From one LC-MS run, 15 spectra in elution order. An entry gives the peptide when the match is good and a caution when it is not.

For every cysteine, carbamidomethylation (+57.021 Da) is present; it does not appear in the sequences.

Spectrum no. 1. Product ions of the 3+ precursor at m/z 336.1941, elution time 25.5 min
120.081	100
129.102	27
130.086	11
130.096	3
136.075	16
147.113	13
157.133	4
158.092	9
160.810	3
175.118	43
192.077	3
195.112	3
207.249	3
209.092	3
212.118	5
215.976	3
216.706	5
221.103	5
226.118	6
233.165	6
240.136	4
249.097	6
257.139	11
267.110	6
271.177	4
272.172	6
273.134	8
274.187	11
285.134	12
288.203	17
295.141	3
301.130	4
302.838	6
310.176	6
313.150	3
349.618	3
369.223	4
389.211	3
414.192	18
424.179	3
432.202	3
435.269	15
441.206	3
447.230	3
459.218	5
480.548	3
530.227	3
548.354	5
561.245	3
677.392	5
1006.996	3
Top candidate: KTQPTYLR [low, 60%]
Ions assigned: imm. Y (136.08); y1-NH3 (158.09); y1 (175.12); y2-NH3 (271.18); y2 (288.20); y6²⁺ (389.21)

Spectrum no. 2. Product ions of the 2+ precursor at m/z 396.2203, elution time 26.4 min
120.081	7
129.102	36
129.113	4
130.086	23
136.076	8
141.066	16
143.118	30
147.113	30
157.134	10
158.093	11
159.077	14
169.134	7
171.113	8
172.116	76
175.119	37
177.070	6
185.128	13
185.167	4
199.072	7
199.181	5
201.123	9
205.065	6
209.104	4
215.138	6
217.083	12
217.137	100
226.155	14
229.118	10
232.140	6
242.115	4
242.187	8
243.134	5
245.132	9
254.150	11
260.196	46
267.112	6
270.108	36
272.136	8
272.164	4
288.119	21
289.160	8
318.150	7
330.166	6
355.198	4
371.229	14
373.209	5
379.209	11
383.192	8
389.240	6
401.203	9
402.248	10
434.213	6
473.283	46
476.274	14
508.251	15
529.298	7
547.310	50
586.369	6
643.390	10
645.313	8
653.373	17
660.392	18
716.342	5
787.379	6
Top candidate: MLASELK [very high, 98%]
Calculated mass: 790.4259 Da
Precursor mass error: +0.2 ppm
Bonds covered: 6 of 6
Ions assigned: y1-H2O (129.10); y1-NH3 (130.09); y1 (147.11); a2 (217.14); y2-H2O (242.19); b2 (245.13); y2 (260.20); ASE-H2O internal (270.11); ASE internal (288.12); SEL internal (330.17); y3-H2O (371.23); y3 (389.24); LASE internal (401.20); y4 (476.27); y5-H2O (529.30); y5 (547.31); y6 (660.39)
Looks chimeric with: M(+15.99)GIALNR (2+), giving y1 (175.12); b2 (205.07); y2 (289.16); b3 (318.15); y3 (402.25); y4 (473.28); y5 (586.37); y6 (643.39)

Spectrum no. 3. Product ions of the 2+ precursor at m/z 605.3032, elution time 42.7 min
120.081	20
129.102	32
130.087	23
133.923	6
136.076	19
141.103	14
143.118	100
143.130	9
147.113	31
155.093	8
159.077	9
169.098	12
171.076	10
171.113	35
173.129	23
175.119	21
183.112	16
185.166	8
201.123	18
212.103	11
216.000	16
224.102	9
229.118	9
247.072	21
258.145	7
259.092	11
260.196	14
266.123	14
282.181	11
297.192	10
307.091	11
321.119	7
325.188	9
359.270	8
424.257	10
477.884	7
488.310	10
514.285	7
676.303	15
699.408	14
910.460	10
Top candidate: unassigned

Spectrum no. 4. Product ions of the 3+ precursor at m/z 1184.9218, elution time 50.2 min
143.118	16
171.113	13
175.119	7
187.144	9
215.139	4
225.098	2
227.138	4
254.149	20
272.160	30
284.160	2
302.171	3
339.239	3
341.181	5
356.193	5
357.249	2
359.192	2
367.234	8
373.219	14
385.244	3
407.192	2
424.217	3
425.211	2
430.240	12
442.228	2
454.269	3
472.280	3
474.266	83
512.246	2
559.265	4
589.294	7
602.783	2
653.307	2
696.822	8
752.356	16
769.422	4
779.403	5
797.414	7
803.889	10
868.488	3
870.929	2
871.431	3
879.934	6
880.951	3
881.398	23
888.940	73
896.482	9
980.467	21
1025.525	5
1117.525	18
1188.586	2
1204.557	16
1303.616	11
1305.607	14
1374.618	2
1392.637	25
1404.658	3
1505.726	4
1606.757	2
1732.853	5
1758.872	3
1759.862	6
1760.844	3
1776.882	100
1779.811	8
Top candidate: unidentified

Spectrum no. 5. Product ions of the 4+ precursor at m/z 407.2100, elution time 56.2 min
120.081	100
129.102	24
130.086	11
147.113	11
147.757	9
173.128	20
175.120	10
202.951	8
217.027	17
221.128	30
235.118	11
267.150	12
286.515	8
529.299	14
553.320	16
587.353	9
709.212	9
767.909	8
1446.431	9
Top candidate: unknown

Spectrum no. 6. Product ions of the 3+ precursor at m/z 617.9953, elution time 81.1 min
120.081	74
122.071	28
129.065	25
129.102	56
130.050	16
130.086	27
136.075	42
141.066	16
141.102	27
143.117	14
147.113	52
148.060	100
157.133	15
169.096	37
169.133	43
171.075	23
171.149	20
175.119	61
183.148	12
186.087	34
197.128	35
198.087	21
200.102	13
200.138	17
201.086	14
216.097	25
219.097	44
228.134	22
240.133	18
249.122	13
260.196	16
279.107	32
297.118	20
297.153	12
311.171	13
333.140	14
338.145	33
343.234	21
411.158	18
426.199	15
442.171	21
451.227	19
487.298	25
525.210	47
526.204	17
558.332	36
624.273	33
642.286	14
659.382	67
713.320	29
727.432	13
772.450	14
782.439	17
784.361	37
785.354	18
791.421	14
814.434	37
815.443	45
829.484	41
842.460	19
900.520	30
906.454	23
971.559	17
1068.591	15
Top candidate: unknown

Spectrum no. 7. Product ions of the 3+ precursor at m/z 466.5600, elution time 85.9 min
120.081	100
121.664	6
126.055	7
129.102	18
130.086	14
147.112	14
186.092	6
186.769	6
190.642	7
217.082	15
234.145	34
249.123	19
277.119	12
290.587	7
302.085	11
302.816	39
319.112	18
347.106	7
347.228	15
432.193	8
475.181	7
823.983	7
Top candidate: unassigned

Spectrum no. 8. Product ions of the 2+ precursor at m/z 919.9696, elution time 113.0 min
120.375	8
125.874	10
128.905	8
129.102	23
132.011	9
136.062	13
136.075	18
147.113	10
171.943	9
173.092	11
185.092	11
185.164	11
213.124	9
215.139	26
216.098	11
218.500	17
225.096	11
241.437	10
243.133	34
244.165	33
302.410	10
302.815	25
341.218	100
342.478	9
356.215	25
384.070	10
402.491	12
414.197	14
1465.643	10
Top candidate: unidentified

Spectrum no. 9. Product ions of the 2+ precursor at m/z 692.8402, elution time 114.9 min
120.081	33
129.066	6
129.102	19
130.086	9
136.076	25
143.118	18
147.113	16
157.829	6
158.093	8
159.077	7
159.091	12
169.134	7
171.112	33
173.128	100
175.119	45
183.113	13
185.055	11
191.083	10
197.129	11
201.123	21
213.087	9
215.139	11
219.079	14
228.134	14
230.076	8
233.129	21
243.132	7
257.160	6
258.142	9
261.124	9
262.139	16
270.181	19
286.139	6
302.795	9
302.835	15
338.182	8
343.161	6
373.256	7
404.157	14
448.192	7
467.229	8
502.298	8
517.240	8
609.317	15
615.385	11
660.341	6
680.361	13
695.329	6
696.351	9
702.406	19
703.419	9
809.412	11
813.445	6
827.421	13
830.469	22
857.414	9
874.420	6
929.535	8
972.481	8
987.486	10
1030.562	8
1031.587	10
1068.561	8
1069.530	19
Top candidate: unassigned
A peptide near this m/z would explain some peaks: M(+15.99)AGQLGNEQVTVQSLEVVR (3+), giving y1 (175.12); b2 (219.08); y3 (373.26); b4 (404.16); y4 (502.30); b5 (517.24); y5 (615.39); y7 (830.47)

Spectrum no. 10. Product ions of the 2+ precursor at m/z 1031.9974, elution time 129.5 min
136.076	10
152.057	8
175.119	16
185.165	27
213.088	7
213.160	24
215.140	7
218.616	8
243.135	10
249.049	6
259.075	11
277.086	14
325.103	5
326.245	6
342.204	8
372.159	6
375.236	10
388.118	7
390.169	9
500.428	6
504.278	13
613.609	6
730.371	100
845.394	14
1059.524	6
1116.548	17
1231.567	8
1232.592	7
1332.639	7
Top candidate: no reliable match

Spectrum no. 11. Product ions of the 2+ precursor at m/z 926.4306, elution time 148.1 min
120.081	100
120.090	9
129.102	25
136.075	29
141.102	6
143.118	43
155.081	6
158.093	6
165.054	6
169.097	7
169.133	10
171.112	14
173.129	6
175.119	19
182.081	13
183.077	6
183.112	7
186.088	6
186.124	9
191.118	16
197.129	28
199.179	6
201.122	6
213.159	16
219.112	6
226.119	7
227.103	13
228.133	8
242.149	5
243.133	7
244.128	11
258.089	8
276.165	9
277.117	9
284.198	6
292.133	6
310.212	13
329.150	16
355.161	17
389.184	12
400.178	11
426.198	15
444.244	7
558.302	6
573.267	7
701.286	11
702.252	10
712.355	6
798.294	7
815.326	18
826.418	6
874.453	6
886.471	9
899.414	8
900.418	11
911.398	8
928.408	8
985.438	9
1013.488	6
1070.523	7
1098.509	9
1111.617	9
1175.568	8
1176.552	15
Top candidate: no confident match

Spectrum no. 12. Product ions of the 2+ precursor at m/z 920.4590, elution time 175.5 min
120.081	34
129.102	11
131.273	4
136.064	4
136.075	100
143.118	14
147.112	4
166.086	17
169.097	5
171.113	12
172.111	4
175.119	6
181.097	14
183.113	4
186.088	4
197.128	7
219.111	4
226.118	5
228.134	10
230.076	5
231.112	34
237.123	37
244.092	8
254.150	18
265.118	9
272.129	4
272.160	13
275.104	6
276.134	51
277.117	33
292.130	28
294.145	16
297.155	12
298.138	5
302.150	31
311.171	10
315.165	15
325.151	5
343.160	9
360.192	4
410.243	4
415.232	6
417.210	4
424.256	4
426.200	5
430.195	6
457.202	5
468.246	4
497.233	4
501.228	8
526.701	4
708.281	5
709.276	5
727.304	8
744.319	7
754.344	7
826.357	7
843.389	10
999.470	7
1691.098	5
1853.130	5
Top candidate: no peptide assigned

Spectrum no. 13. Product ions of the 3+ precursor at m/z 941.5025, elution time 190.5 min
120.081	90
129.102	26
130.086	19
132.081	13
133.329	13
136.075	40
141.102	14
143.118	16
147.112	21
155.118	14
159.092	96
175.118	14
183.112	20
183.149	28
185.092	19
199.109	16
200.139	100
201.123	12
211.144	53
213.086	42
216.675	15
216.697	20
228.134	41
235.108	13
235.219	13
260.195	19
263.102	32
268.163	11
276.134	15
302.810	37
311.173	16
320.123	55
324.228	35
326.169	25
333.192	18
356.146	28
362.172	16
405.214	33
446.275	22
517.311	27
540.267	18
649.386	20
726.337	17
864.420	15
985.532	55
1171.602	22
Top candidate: FDGIPLILETINPDIWPEEIAWLK [high, 90%]
Calculated mass: 2821.4942 Da
Precursor mass error: -3.0 ppm
Bonds covered: 8 of 23
Ions assigned: imm. F (120.08); y1-H2O (129.10); y1-NH3 (130.09); y1 (147.11); imm. W (159.09); a2 (235.11); y2 (260.20); b2 (263.10); GIP internal (268.16); b3 (320.12); IPL internal (324.23); PDI internal (326.17); PEE internal (356.15); y3 (446.28); y4 (517.31); PEEIA internal (540.27); y8 (985.53); y9 (1171.60)

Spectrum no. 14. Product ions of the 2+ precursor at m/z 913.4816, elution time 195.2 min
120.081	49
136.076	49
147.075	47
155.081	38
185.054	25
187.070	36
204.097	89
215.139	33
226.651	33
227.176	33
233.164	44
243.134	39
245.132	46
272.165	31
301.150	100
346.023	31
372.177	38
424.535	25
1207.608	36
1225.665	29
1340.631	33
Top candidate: unknown

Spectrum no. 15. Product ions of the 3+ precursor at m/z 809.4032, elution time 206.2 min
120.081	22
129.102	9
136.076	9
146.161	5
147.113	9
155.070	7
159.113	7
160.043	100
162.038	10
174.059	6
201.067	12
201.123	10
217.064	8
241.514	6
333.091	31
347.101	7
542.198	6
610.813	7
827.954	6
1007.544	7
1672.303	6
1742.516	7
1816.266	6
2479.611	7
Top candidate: unidentified

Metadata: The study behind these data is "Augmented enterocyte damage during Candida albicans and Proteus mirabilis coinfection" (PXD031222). Organisms in this study: Candida albicans and Proteus mirabilis HI4320. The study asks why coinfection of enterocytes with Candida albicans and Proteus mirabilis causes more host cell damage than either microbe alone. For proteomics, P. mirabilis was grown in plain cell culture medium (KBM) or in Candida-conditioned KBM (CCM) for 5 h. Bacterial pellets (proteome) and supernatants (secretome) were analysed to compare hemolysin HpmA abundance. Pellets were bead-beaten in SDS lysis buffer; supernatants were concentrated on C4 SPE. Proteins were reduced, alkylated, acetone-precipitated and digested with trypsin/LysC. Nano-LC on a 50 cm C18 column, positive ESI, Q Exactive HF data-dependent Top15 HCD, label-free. Conditions of this sample: strain: HI4320; medium: KBM cell culture medium; treatment: none (unconditioned medium); time: 5 h. Digestion of the proteins employed trypsin. Instrument used: Q Exactive HF.